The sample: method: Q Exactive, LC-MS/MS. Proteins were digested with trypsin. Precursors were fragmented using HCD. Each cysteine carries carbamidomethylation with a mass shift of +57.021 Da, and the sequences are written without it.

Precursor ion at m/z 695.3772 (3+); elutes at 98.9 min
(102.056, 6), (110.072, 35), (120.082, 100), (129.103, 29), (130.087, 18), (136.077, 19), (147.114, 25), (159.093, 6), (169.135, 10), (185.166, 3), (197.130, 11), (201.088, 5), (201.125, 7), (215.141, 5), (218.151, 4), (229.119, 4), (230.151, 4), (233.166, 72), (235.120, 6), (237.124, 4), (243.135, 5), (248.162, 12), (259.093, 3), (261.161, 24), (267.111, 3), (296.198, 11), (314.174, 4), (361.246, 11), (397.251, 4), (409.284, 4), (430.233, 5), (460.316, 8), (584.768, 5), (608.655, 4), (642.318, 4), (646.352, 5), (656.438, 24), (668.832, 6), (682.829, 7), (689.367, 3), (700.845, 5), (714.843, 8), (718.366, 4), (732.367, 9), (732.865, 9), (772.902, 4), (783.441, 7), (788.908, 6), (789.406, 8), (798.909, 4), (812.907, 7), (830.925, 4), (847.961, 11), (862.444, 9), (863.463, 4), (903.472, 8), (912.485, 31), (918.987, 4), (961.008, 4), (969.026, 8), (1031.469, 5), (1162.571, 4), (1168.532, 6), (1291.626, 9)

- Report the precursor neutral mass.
  First m/z − 1.00728, then × 3: 2083.110 Da.

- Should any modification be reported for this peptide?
  Yes, report deamidation on Q10.

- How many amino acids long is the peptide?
  Residues: 18.

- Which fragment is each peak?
  147.114 -> y1 +K; 248.162 -> y2 +T; 361.246 -> y3 +L; 460.316 -> y4 +V; 656.438 -> y6 +PV; 397.251 -> y7^2 +H; 783.441 -> y14^2; 847.961 -> y15^2 +E; 912.485 -> y16^2 +E; 608.655 -> y16^3; 969.026 -> y17^2 +L; 646.352 -> y17^3; 261.161 -> b2 +FL; 1162.571 -> b10; 1291.626 -> b11 +E; 714.843 -> b12^2 +H; 812.907 -> b14^2 +PV; 862.444 -> b15^2 +V; 918.987 -> b16^2 +L; 129.103 -> y1-18; 130.087 -> y1-17; 230.151 -> y2-18; 903.472 -> y16-18^2; 233.166 -> a2; 689.367 -> precursor-18^3; 169.135 -> internal PV-28; 197.130 -> internal PV; 201.088 -> internal EA; 215.141 -> internal LT; 235.120 -> internal HP; 243.135 -> internal LE; 259.093 -> internal EE; 267.111 -> internal EH; 296.198 -> internal PVV; 409.284 -> internal PVVL; 102.056 -> Imm-E; 110.072 -> Imm-H; 120.082 -> Imm-F

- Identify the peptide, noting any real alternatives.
  FLEEATRVSQ(deam)EHPVVLTK (0.99)